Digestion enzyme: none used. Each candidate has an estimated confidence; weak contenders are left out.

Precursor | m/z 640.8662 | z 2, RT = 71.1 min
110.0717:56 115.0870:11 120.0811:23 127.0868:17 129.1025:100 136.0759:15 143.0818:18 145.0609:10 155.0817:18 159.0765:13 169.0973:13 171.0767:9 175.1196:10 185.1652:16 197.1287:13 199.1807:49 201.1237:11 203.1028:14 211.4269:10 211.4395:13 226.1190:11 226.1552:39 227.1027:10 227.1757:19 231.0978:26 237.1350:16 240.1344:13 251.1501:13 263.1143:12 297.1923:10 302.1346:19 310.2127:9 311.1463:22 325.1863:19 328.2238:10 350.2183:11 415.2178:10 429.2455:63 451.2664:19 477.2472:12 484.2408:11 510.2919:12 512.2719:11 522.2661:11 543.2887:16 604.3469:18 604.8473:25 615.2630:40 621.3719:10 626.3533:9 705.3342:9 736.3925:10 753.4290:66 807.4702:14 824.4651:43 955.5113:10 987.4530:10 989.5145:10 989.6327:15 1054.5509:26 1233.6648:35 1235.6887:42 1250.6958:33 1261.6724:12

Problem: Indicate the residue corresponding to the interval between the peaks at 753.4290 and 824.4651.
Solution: The observed gap, 71.0361, agrees with the residue mass of alanine (A), 71.0371.

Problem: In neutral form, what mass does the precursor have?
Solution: Applying (m/z − 1.00728) × 2 yields 1279.718 Da.

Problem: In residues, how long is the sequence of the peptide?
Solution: Peptide length = 12 residues.

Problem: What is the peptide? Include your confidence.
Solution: LLTEAPLNPKAN (99%)

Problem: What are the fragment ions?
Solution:
y4	429.2455
y5	543.2887
y7	753.4290
y8	824.4651
y10	1054.5509
b2	227.1757
b3	328.2238
y7-NH3	736.3925
b3-H2O	310.2127
b5-H2O	510.2919
a2	199.1807
int PKA	297.1923
int TEA	302.1346
int PLN	325.1863
int LTEA	415.2178
int PLNPKA	621.3719

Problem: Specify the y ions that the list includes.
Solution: y4, y5, y7, y8 and y10.

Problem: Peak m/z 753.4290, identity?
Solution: The ion observed at m/z 753.4290 is y7. It represents the last 7 residues (PLNPKAN), charge 1+.

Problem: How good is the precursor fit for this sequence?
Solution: Compared with the calculated m/z (640.8641), the error amounts to +3.3 ppm.

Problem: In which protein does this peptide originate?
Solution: Actin, cytoplasmic 2 (ACTG1, P63261), residues 104 to 115; the same sequence is also encoded elsewhere (other genes: 9).